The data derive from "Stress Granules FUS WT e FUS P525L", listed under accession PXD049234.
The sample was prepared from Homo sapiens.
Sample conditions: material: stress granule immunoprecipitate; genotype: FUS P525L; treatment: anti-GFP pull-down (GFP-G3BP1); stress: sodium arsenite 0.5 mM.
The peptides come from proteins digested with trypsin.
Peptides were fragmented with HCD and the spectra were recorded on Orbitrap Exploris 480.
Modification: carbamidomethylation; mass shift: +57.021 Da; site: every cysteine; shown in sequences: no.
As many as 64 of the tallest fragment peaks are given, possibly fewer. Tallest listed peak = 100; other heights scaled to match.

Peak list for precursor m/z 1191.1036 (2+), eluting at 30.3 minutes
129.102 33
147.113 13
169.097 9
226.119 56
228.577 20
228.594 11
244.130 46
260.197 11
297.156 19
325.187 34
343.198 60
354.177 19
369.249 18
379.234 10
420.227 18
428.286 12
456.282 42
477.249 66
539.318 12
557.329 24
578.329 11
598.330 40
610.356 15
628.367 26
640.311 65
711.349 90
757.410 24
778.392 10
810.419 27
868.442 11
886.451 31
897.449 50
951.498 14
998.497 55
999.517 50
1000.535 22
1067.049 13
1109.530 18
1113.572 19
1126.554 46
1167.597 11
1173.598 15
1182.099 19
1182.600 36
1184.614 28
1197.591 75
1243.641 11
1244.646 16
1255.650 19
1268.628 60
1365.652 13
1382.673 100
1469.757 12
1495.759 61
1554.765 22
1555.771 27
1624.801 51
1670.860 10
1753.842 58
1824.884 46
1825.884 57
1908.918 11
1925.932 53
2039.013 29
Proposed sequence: DKVLTAEELNAAQTSVAYGCIK
Confidence: 0.99
Formula: C102H169N27O36S; Intensity explained: 84%; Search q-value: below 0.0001; Protein: Arginine--tRNA ligase, cytoplasmic (RARS1, P54136); Species: Homo sapiens; Observed mass: 2380.193 Da
Peak assignments: y13 = 1382.67, y6 = 711.35, y11 = 1197.59, y4 = 477.25, y5 = 640.31, y14 = 1495.76, b3 = 343.20, y12 = 1268.63, y16 = 1753.84, y17 isotope = 1825.88, b2-H2O = 226.12, y9 = 998.50, y18 = 1925.93, y15 = 1624.80, y8 = 897.45, b2 = 244.13, y17 = 1824.88, y10 = 1126.55, b4 = 456.28, precursor-NH3^2 = 1182.60, b3-H2O = 325.19, y1-H2O = 129.10, b8 = 886.45, y19 = 2039.01, b11 = 1184.61, b15-NH3 isotope = 1555.77, y7 = 810.42, b6 = 628.37, b7 = 757.41, b5 = 557.33, b15-NH3 = 1554.77, b10 = 1113.57, b12 = 1255.65, precursor-H2O^2 = 1182.10, y10-NH3 = 1109.53, y3 = 420.23, b6-H2O = 610.36, y13-NH3 = 1365.65, y1 = 147.11, b5-H2O = 539.32, a4 = 428.29, y2 = 260.20, b11-NH3 = 1167.60, b8-H2O = 868.44, b16 = 1670.86